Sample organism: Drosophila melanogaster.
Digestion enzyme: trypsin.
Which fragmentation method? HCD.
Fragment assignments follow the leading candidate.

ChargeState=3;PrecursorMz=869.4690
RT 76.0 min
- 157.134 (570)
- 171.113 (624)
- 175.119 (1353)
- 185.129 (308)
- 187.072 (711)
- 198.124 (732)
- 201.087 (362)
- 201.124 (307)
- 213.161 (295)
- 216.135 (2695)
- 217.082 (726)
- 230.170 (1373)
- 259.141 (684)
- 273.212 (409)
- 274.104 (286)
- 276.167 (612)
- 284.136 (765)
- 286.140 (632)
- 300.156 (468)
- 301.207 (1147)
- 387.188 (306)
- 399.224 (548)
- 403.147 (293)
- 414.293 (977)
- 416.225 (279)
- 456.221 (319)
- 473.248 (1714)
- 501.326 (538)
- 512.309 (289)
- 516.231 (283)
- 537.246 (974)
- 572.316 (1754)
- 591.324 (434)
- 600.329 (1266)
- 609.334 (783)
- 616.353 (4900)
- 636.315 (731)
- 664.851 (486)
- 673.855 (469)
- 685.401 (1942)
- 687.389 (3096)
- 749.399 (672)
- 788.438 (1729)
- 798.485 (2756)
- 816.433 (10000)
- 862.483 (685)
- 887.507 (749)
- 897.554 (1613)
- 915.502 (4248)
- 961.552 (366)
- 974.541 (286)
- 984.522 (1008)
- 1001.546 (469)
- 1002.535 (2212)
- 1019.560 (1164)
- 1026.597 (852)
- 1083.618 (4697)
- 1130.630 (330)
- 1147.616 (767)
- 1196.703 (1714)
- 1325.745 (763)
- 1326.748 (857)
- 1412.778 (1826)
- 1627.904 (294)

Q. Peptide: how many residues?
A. 23 residues long.

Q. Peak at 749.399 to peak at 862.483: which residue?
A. The difference is 113.084, which corresponds to leucine or isoleucine (L/I), residue mass 113.084.

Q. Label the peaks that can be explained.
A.
175.119  y1 +R
276.167  y2 +T
537.246  y5 +GGM[Oxidation]
636.315  y6 +V
749.399  y7 +L
862.483  y8 +L
961.552  y9 +V
1147.616  y11 +GE
185.129  b2 +AL
387.188  b4 +SD
1130.630  b9
609.334  b10 2+ +S
673.855  b11 2+ +E
259.141  y2-NH3
416.225  y4-CH4SO
473.248  y5-CH4SO
572.316  y6-CH4SO
685.401  y7-CH4SO
798.485  y8-CH4SO
897.554  y9-CH4SO
1026.597  y10-CH4SO
1083.618  y11-CH4SO
1196.703  y12-CH4SO
1325.745  y13-CH4SO
1412.778  y14-CH4SO
600.329  b10-H2O 2+
664.851  b11-H2O 2+
157.134  a2
274.104  internal SDA
286.140  internal GEV
300.156  internal AEV
399.224  internal IGEV
403.147  internal SDAE
230.170  cleaved tag
1326.748  y13-CH4SO M+1

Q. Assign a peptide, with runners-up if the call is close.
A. ALSDAEVSK[TMT6plex]SEIGEVLLVGGM[Oxidation]TR (very strong, 98%)